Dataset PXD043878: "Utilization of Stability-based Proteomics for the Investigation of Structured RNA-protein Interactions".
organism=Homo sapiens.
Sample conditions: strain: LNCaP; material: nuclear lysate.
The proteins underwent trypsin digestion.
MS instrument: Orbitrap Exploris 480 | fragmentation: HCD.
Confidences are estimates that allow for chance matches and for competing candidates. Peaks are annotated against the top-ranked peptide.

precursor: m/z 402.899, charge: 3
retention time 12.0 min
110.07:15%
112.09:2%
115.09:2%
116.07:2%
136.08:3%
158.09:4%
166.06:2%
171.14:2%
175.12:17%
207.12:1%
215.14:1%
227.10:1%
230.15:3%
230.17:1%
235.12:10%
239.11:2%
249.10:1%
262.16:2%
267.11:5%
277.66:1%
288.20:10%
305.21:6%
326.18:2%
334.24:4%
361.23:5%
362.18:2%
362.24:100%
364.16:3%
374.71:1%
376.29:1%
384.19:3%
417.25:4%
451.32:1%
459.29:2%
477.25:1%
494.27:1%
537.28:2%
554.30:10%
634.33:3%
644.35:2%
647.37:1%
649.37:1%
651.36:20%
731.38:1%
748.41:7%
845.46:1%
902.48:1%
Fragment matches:
175.12 y1 +R
288.20 y2 +L
417.25 y3 +E
554.30 y4 +H
277.66 y4^2
651.36 y5 +P
326.18 y5^2
748.41 y6 +P
374.71 y6^2
845.46 y7 +P
362.24 b1 +[+304.2071]-G
459.29 b2 +P
158.09 y1-17
537.28 y4-17
634.33 y5-17
731.38 y6-17
334.24 a1
207.12 int(PH-28)
235.12 int(PH)
239.11 int(HE-28)
249.10 int(HE-18)
267.11 int(HE)
364.16 int(PHE)
477.25 int(PHEL)
110.07 imm. H
112.09 imm. R-17
305.21 intact tag
Candidate sequences:
1. [+304.2071]-GPPPHELR (confidence 99%)
Chemical formula: C48[13C]7H88N14[15N]2O14
Explained intensity: 86%
Backbone bonds with an ion: 7 of 7
Protein: Cleavage stimulation factor subunit 2 (CSTF2, P33240)
Location: 366-373
Protein's organism: Homo sapiens
Measured neutral mass: 1205.675 Da
Residues whose order the peaks leave open: none